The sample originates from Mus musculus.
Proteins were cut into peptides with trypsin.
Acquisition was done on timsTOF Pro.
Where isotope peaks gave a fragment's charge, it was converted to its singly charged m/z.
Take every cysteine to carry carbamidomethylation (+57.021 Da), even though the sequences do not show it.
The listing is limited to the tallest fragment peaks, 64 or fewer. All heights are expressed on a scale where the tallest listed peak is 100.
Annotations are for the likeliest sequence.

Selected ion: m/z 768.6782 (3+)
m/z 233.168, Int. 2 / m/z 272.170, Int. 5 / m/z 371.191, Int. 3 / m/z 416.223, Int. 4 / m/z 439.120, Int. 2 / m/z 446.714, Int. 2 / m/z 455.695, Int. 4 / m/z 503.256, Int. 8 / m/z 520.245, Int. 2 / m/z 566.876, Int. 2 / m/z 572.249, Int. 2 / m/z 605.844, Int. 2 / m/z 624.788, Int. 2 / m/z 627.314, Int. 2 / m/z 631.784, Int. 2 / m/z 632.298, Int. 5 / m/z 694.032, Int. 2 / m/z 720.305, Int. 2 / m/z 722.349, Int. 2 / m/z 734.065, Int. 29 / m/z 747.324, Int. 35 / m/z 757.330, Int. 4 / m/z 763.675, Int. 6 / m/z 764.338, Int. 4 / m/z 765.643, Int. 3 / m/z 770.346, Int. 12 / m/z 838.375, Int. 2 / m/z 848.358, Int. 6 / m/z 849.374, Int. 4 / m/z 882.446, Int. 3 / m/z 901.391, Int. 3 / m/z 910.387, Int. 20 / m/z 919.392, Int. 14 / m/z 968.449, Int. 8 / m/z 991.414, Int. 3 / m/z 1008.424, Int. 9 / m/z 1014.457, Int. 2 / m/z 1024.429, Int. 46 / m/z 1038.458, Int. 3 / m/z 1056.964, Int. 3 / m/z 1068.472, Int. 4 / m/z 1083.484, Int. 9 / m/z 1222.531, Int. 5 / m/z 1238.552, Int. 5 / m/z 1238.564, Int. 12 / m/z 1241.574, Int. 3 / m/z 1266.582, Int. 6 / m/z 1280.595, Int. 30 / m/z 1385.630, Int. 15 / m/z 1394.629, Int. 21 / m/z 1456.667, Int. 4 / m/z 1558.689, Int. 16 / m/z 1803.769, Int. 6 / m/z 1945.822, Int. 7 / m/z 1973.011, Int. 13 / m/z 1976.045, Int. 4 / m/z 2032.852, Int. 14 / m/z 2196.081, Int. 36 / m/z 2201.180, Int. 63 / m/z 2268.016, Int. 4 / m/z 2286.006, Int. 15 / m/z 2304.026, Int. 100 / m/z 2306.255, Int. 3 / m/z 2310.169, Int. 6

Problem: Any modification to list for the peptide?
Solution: Yes, as follows: hydroxyisobutyrylation on K10.

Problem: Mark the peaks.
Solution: parent 2304.026; y9 1024.429; y7 747.324; b10 1280.595; b11 1394.629; y8 910.387; y11 1385.630; b8 919.392; b17 2032.852; b12-H2O^2 770.346; y10 1238.564; b17-NH3^2 1008.424; y5 503.256; b16 1945.822; b7 848.358; y2 272.170; y6 632.298; y12 1456.667; y4 416.223; y8^2 455.695; b14^2 901.391; b5 572.249

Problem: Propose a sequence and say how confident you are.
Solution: AHTDFFEAFK(hib)NYDESGSPR [strong]

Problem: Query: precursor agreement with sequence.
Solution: A theoretical m/z of 768.6783 puts the error at -0.1 ppm.